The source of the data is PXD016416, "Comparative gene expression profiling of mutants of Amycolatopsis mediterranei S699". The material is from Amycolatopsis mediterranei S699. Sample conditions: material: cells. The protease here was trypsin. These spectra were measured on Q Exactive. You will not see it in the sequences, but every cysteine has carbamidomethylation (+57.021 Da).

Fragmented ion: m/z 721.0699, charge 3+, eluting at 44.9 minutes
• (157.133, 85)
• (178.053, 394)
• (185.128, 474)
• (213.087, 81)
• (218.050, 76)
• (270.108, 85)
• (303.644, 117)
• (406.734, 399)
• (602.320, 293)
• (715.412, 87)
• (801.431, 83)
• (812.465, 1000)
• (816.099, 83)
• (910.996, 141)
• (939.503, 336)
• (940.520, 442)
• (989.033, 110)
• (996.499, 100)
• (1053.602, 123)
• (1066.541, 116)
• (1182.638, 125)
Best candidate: LAVGPDAAGKVELGAPIAENIR
Match confidence: 90%
PTMs: none
Error: -1.1 ppm
Intensity explained: 80%
Backbone bonds with an ion: 9 of 21
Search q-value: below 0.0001
From protein: Fructose-1,6-bisphosphatase (glpX, A0A9R0UD66)
Protein positions: 118-139
Taxon: Amycolatopsis mediterranei
Measured neutral mass: 2160.188 Da
Order not shown by the fragments: L1-A2, P5-V11, G14-A15, A18-R22
Peaks accounted for: 157.133 [a2] | 185.128 [b2] | 213.087 [internal-PD] | 270.108 [internal-GPD] | 406.734 [y7²⁺] | 602.320 [y5] | 715.412 [y6] | 812.465 [y7] | 910.996 [y18²⁺] | 939.503 [y19²⁺] | 940.520 [y9] | 989.033 [y20²⁺] | 1053.602 [y10] | 1182.638 [y11]